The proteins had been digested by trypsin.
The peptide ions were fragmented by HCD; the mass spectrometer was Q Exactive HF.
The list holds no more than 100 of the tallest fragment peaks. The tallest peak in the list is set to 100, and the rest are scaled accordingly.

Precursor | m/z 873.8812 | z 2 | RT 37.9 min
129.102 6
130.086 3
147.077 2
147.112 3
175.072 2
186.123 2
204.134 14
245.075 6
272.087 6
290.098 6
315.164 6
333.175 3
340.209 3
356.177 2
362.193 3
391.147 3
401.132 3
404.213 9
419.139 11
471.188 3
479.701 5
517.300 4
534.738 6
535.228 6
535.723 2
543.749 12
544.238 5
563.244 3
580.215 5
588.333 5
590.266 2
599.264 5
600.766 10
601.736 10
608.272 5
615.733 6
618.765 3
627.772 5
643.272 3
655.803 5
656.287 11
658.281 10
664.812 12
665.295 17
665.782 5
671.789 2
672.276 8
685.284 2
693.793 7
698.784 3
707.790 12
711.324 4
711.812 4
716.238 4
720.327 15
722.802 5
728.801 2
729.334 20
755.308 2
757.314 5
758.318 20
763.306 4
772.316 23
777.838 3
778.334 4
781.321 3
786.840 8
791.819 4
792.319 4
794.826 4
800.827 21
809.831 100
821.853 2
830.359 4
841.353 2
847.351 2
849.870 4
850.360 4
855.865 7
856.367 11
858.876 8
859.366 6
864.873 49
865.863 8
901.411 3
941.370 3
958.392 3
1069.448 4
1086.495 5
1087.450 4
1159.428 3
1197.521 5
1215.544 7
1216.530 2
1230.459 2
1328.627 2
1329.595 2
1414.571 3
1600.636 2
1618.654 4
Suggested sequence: unknown
Precursor neutral mass: 1745.748 Da